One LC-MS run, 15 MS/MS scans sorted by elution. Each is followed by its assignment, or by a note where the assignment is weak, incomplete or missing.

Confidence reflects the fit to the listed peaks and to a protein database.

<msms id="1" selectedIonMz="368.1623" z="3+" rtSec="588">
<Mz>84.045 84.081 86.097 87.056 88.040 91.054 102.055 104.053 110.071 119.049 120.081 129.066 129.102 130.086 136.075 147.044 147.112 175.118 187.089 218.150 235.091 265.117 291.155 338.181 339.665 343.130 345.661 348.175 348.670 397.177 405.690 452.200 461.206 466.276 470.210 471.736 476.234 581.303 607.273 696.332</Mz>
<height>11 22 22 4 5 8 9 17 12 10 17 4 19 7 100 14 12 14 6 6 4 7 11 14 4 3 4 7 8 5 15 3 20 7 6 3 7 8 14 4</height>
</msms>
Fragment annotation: 175.118 (y1 +R), 338.181 (y2 +Y), 466.276 (y3 +K), 581.303 (y4 +D), 291.155 (y4++), 696.332 (y5 +N[+0.9840]), 348.670 (y5++), 405.690 (y6++ +N), 470.210 (y7++ +E), 339.665 (y5-H2O++), 397.177 (y6-NH3++), 461.206 (y7-H2O++), 265.117 (a2), 84.045 (imm E-H2O), 84.081 (imm K-NH3), 87.056 (imm N), 88.040 (imm D), 102.055 (imm E), 136.075 (imm Y)
Potential peptides:
1) YENN[+0.9840]DKYR - likely, 80%
2) YEN[+0.9840]NDKYR - long shot, 5%
Organism: Homo sapiens
Neutral mass: 1101.465 Da

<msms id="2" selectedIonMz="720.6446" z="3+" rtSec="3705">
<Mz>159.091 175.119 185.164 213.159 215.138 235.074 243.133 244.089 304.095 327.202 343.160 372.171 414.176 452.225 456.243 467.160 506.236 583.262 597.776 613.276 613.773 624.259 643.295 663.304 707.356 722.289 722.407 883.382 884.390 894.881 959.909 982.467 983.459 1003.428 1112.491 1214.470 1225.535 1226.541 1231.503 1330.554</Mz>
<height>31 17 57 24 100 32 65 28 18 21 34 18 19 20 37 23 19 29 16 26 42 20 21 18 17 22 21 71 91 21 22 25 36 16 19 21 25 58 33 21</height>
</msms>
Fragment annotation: 506.236 (y4), 643.295 (y5 +H), 1231.503 (y10), 1330.554 (y11 +V), 894.881 (y15++), 243.133 (b2 +LE), 372.171 (b3 +E), 1214.470 (y10-NH3), 215.138 (a2), 159.091 (imm W)
Potential peptides:
1) LEESGWQVNNN[+0.9840]MNHNMNK - long shot, 25%
2) LEESGWQVNNNMN[+0.9840]HNMNK - long shot, 25%
3) LEESGWQVNN[+0.9840]NMNHNMNK - long shot, 25%
4) LEESGWQVN[+0.9840]NNMNHNMNK - long shot, 20%
Organism: Homo sapiens
Neutral mass: 2158.912 Da
Likely co-fragmented peptide: LVNEVYHMYNR (2+), giving 175.119 (y1), 213.159 (b2), 327.202 (b3), 452.225 (y3), 456.243 (b4), 583.262 (y4), 883.382 (y6), 1225.535 (y9)

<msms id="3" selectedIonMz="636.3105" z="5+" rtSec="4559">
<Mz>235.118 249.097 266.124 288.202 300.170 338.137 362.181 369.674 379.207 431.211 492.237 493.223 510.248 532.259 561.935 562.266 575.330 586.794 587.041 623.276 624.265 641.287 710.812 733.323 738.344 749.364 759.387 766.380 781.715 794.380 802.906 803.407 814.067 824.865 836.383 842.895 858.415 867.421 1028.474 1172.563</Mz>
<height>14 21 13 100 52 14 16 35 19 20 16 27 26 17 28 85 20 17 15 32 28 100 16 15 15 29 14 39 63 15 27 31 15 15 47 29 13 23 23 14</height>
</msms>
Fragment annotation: 288.202 (y2 +IR), 766.380 (y6), 836.383 (y13++), 749.364 (y18+++), 781.715 (y19+++ +P), 814.067 (y20+++ +P), 266.124 (b2 +QH), 379.207 (b3 +I), 510.248 (b4 +M), 641.287 (b5 +M), 738.344 (b6 +P), 369.674 (b6++), 710.812 (y11-NH3++), 249.097 (b2-NH3), 362.181 (b3-NH3), 492.237 (b4-H2O), 493.223 (b4-NH3), 623.276 (b5-H2O), 624.265 (b5-NH3), 235.118 (internal PH), 575.330 (internal PLQHV)
Potential peptides:
1) QHIMMPPPPLQHVPHEHYNQPHEDIR - very likely, 90%
PTMs: none
Precursor error: -0.8 ppm
Organism: Homo sapiens
Neutral mass: 3176.516 Da

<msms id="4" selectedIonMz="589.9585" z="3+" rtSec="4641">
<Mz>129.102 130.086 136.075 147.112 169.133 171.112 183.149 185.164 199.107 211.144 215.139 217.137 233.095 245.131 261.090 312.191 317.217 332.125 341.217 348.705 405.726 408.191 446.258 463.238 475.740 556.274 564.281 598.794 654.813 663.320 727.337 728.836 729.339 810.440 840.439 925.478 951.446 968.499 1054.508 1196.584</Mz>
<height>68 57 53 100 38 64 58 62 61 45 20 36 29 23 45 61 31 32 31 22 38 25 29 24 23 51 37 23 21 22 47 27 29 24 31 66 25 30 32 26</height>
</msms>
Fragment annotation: 147.112 (y1 +K), 317.217 (y3 +AV), 446.258 (y4 +E), 348.705 (y6++ +HL), 810.440 (y7 +N), 405.726 (y7++), 925.478 (y8 +N[+0.9840]), 463.238 (y8++), 1054.508 (y9 +E), 1196.584 (y11 +AA), 598.794 (y11++), 663.320 (y12++ +E), 728.836 (y13++ +M), 556.274 (y15+++ +PL), 199.107 (b2 +TP), 312.191 (b3 +L), 129.102 (y1-H2O), 130.086 (y1-NH3), 654.813 (y12-NH3++), 171.112 (a2), 183.149 (internal PL-CO), 211.144 (internal PL), 217.137 (internal LM-CO), 233.095 (internal ME-CO), 245.131 (internal LM), 261.090 (internal ME), 332.125 (internal MEA), 729.339 (y13++ isotope)
Potential peptides:
1) TPLMEAAEN[+0.9840]NHLEAVK - very likely, 95%
PTMs: deamidation on N9
Precursor error: +1.6 ppm
Organism: Homo sapiens
Neutral mass: 1766.854 Da

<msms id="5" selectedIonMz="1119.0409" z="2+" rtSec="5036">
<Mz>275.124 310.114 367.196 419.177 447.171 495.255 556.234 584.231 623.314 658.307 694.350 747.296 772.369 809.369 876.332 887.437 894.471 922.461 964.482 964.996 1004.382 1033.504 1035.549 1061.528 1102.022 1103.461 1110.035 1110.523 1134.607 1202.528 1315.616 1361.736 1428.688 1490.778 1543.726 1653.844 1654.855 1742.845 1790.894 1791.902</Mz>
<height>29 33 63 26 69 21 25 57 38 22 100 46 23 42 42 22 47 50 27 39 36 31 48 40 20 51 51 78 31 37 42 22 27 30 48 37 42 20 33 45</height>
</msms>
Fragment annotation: 367.196 (y3 +YGK), 495.255 (y4 +Q), 623.314 (y6 +GA), 694.350 (y7 +A), 809.369 (y8 +D), 922.461 (y9 +L), 1035.549 (y10 +I), 1134.607 (y11 +V), 1361.736 (y14 +GAV), 1490.778 (y15 +E), 1653.844 (y16 +Y), 1790.894 (y17 +H), 964.482 (y18++ +H), 1061.528 (y20++ +GH), 310.114 (b3 +DGH), 447.171 (b4 +H), 584.231 (b5 +H), 747.296 (b6 +Y), 876.332 (b7 +E), 1004.382 (b9 +GA), 1103.461 (b10 +V), 1202.528 (b11 +V), 1315.616 (b12 +I), 658.307 (b12++), 1428.688 (b13 +L), 1543.726 (b14 +D), 772.369 (b14++), 887.437 (y17-NH3++), 419.177 (a4), 556.234 (a5), 1110.035 (precursor-H2O++), 1110.523 (precursor-NH3++), 275.124 (internal HH), 1654.855 (y16 isotope), 1791.902 (y17 isotope)
Potential peptides:
1) DGHHHYEGAVVILDAGAQYGK - near certain, 99%
PTMs: none
Precursor error: +0.5 ppm
Organism: Homo sapiens
Neutral mass: 2236.067 Da

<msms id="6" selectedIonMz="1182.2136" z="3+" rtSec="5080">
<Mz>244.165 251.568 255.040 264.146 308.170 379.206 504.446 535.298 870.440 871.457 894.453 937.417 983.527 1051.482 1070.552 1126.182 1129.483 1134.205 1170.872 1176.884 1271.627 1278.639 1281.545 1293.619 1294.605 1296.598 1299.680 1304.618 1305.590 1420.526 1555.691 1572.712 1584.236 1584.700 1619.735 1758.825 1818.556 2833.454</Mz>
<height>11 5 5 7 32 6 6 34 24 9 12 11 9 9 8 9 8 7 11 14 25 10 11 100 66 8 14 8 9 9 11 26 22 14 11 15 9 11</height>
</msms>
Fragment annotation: 244.165 (y2 +PK), 535.298 (y5 +PGH), 870.440 (y8 +FST), 983.527 (y9 +I), 1271.627 (y11 +C[+57.0215]Q), 1572.712 (y14 +GED), 1304.618 (y25++), 308.170 (b3 +LGH), 379.206 (b4 +A), 937.417 (b10), 1281.545 (b26++), 1555.691 (y14-NH3)
Potential peptides:
1) LGHAGGNQSDASHLLNQSGGAGEDC[+57.0215]QIFSTPGHPK - very likely, 90%
PTMs: carbamidomethylation on C25
Precursor error: +0.1 ppm
Organism: Homo sapiens
Neutral mass: 3543.619 Da

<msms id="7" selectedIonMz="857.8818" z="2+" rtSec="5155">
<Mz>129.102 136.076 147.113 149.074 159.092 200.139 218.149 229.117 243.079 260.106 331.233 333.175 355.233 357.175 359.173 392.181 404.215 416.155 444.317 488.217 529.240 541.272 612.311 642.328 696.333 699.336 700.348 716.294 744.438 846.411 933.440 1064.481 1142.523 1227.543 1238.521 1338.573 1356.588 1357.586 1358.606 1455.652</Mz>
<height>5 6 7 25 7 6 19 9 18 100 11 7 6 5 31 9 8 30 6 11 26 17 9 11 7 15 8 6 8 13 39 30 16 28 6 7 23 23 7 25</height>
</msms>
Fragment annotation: 147.113 (y1 +K), 218.149 (y2 +A), 333.175 (y3 +D), 404.215 (y4 +A), 541.272 (y5 +H), 612.311 (y6 +A), 699.336 (y7 +S), 846.411 (y8 +F), 933.440 (y9 +S), 1064.481 (y10 +M), 1227.543 (y11 +Y), 1356.588 (y12 +E), 1455.652 (y13 +V), 260.106 (b2 +MQ), 359.173 (b3 +V), 488.217 (b4 +E), 129.102 (y1-H2O), 200.139 (y2-H2O), 1338.573 (y12-H2O), 243.079 (b2-NH3), 229.117 (internal VE), 357.175 (internal QVE), 392.181 (internal VEY), 136.076 (imm Y), 1357.586 (y12 isotope)
Potential peptides:
1) MQVEYMSFSAHADAK - near certain, 99%
PTMs: none
Precursor error: -0.0 ppm
Organism: Homo sapiens
Neutral mass: 1713.749 Da

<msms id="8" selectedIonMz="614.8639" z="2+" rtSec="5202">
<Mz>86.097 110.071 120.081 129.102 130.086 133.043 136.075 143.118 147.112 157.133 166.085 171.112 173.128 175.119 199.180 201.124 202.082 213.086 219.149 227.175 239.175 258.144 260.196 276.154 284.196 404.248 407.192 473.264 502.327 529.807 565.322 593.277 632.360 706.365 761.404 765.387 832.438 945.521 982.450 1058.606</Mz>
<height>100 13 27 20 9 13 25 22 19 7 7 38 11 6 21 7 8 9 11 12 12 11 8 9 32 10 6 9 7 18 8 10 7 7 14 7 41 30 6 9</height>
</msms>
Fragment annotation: 147.112 (y1 +K), 276.154 (y2 +E), 404.248 (y3 +K), 632.360 (y5 +LD), 761.404 (y6 +E), 832.438 (y7 +A), 945.521 (y8 +L), 473.264 (y8++), 1058.606 (y9 +I), 529.807 (y9++), 565.322 (y10++ +A), 171.112 (b2 +VA), 284.196 (b3 +I), 129.102 (y1-H2O), 130.086 (y1-NH3), 258.144 (y2-H2O), 143.118 (a2), 199.180 (internal IL-CO), 227.175 (internal IL), 86.097 (imm L/I)
Potential peptides:
1) VAILAELDKEK - very likely, 90%
PTMs: none
Precursor error: +4.7 ppm
Organism: Homo sapiens
Neutral mass: 1227.713 Da

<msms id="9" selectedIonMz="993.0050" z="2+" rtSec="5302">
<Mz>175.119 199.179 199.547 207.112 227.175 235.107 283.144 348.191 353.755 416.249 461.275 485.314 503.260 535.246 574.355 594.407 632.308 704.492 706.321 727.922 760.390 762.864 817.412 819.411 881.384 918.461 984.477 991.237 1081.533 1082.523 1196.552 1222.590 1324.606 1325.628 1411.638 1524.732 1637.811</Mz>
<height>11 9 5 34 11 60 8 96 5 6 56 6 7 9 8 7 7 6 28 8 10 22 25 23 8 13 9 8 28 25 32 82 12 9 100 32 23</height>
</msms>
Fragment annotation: 175.119 (y1 +R), 503.260 (y4 +EQA), 632.308 (y5 +E), 760.390 (y6 +K), 817.412 (y7 +G), 918.461 (y8 +T), 1081.533 (y9 +Y), 1196.552 (y10 +D), 1324.606 (y11 +Q), 1411.638 (y12 +S), 706.321 (y12++), 1524.732 (y13 +L), 762.864 (y13++), 1637.811 (y14 +L), 819.411 (y14++), 235.107 (b2 +AY), 348.191 (b3 +I), 461.275 (b4 +L), 574.355 (b5 +L), 207.112 (a2), 984.477 (precursor-NH3++), 199.179 (internal IL-CO), 227.175 (internal IL)
Potential peptides:
1) AYILLSQDYTGKEEQAR - near certain, 99%
PTMs: none
Precursor error: +2.7 ppm
Organism: Homo sapiens
Neutral mass: 1983.995 Da

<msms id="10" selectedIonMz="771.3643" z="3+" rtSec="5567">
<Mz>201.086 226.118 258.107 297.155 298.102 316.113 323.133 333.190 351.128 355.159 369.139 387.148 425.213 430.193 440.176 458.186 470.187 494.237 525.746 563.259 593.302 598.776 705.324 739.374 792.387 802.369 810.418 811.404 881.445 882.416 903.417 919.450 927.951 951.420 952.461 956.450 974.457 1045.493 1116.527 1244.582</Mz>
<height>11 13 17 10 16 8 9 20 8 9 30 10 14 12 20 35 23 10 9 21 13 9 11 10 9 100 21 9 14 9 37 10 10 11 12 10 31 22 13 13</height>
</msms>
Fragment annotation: 333.190 (y2 +WK), 705.324 (y6), 802.369 (y7 +P), 903.417 (y8 +T), 974.457 (y9 +A), 1045.493 (y10 +A), 1116.527 (y11 +A), 1244.582 (y13 +GA), 927.951 (y21++), 316.113 (b3 +EGE), 387.148 (b4 +A), 458.186 (b5 +A), 956.450 (y9-H2O), 298.102 (b3-H2O), 369.139 (b4-H2O), 440.176 (b5-H2O), 951.420 (b12-H2O), 430.193 (a5), 201.086 (internal EA), 226.118 (internal APG), 258.107 (internal GEA), 297.155 (internal AAPG), 355.159 (internal PGAE), 425.213 (internal PGAAGA), 470.187 (internal PGAED)
Potential peptides:
1) EGEAAPGAAGASVGAAAATPGAEDWK - very likely, 90%
PTMs: none
Precursor error: -0.3 ppm
Organism: Homo sapiens
Neutral mass: 2311.071 Da

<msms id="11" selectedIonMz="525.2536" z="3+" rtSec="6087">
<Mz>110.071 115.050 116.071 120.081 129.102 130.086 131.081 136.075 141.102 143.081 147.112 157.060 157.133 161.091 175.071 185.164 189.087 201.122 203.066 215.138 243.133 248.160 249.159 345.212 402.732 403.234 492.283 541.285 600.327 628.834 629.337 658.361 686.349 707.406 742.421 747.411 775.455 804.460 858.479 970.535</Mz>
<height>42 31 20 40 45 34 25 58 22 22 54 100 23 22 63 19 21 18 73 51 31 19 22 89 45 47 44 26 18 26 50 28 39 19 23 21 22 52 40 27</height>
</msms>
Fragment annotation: 147.112 (y1 +K), 248.160 (y2 +T), 345.212 (y3 +P), 492.283 (y4 +F), 629.337 (y5 +H), 742.421 (y6 +L), 970.535 (y8 +DL), 600.327 (y10++ +TQ), 628.834 (y11++ +G), 686.349 (y12++ +D), 203.066 (b2 +SD), 129.102 (y1-H2O), 130.086 (y1-NH3), 116.071 (y2-NH3++), 541.285 (y9-NH3++), 175.071 (a2), 110.071 (imm H), 120.081 (imm F)
Potential peptides:
1) SDDGTQDLLHFPTK - near certain, 99%
PTMs: none
Precursor error: -1.9 ppm
Organism: Homo sapiens
Neutral mass: 1572.739 Da

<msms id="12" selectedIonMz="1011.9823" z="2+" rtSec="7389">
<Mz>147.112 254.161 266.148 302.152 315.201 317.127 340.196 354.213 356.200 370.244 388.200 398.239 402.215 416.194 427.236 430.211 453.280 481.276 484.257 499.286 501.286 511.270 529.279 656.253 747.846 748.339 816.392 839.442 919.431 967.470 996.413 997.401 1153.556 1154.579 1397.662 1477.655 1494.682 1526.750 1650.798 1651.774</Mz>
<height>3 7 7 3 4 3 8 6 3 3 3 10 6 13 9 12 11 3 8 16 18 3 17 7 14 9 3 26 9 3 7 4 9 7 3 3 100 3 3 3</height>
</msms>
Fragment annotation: 147.112 (y1 +K), 315.201 (y3 +PA), 499.286 (y5 +PS), 839.442 (y8 +PGW), 1153.556 (y11 +GEQ), 1494.682 (y14 +PED), 747.846 (y14++), 302.152 (b3 +LGM), 430.211 (b5 +AG), 529.279 (b6 +V), 481.276 (y5-H2O), 1477.655 (y14-NH3), 511.270 (b6-H2O), 402.215 (a5), 501.286 (a6), 317.127 (internal GMAG), 656.253 (internal PEDGEQ)
Potential peptides:
1) LGMAGVPEDGEQPGWPSPAK - very likely, 90%
PTMs: none
Precursor error: -0.8 ppm
Organism: Homo sapiens
Neutral mass: 2021.950 Da

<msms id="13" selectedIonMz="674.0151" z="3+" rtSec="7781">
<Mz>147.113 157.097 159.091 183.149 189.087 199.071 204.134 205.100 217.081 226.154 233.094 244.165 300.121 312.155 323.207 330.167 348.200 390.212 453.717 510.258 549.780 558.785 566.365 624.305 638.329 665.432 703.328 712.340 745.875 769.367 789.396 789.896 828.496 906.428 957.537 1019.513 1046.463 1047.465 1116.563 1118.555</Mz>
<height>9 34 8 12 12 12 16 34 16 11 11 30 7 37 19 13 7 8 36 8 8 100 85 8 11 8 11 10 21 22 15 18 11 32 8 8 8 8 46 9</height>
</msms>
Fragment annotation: 147.113 (y1 +K), 244.165 (y2 +P), 566.365 (y5 +PPK), 665.432 (y6 +V), 828.496 (y7 +Y), 957.537 (y8 +E), 745.875 (y13++), 789.396 (y14++ +S), 217.081 (b2 +DT), 330.167 (b3 +L), 226.154 (y2-H2O), 199.071 (b2-H2O), 312.155 (b3-H2O), 189.087 (a2), 300.121 (internal SPD), 323.207 (internal PPK), 789.896 (y14++ isotope)
Potential peptides:
1) DTLLSPDSSFEYVPPKPK - near certain, 99%
PTMs: none
Precursor error: +1.7 ppm
Organism: Homo sapiens
Neutral mass: 2019.023 Da
Likely co-fragmented peptide: TMPLHMTFWGK (2+), giving 204.134 (y2), 233.094 (b2), 390.212 (y3), 638.329 (y5), 769.367 (y6), 906.428 (y7), 1019.513 (y8), 1116.563 (y9)

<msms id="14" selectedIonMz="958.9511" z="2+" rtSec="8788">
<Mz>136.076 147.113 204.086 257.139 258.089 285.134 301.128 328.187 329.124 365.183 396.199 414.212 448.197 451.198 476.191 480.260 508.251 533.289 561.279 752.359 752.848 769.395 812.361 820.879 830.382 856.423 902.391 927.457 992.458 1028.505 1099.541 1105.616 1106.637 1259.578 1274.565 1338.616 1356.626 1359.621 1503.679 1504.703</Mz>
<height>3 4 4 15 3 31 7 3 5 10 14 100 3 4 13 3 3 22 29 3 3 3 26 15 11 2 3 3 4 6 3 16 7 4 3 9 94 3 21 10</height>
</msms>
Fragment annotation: 147.113 (y1 +K), 365.183 (y3 +SM), 769.395 (y7), 856.423 (y8 +S), 927.457 (y9 +A), 1028.505 (y10 +T), 1099.541 (y11 +A), 1259.578 (y12 +C[+57.0215]), 1356.626 (y13 +P), 1503.679 (y14 +F), 752.359 (y14++), 820.879 (y15++ +H), 414.212 (b3 +LYH), 561.279 (b4 +F), 1338.616 (y13-H2O), 812.361 (y15-NH3++), 396.199 (b3-H2O), 1274.565 (b12-H2O), 533.289 (a4), 257.139 (internal HF-CO), 258.089 (internal PC[+57.0215]), 285.134 (internal HF), 301.128 (internal YH), 329.124 (internal PC[+57.0215]A), 448.197 (internal YHF), 476.191 (internal FPC[+57.0215]A), 136.076 (imm Y)
Potential peptides:
1) LYHFPC[+57.0215]ATASGSFLSMK - near certain, 99%
PTMs: carbamidomethylation on C6
Precursor error: -4.4 ppm
Organism: Homo sapiens
Neutral mass: 1915.888 Da

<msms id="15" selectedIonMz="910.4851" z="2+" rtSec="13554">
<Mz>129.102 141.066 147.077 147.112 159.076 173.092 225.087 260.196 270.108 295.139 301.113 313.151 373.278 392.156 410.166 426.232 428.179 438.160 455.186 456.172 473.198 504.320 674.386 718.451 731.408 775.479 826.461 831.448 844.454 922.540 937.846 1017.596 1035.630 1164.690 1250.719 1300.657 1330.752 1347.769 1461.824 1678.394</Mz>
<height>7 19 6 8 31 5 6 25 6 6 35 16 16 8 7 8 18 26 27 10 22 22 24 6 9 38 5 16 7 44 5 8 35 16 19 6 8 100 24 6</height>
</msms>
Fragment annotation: 147.112 (y1 +K), 260.196 (y2 +L), 373.278 (y3 +I), 504.320 (y4 +M), 718.451 (y6 +TL), 775.479 (y7 +G), 922.540 (y8 +F), 1035.630 (y9 +L), 1250.719 (y11 +SQ), 1347.769 (y12 +P), 674.386 (y12++), 731.408 (y13++ +N), 173.092 (b2 +AT), 473.198 (b5 +N[+0.9840]AN), 129.102 (y1-H2O), 1330.752 (y12-NH3), 270.108 (b3-H2O), 455.186 (b5-H2O), 456.172 (b5-NH3), 141.066 (internal GT-H2O), 159.076 (internal GT), 295.139 (internal PSQ-H2O), 301.113 (internal N[+0.9840]AN), 313.151 (internal PSQ), 426.232 (internal PSQL)
Potential peptides:
1) ATN[+0.9840]ANPSQLFGTLMILK - near certain, 99%
PTMs: deamidation on N3
Precursor error: +0.4 ppm
Organism: Homo sapiens
Neutral mass: 1818.956 Da

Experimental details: Species: Homo sapiens. Digestion: trypsin. The fragments were produced by HCD.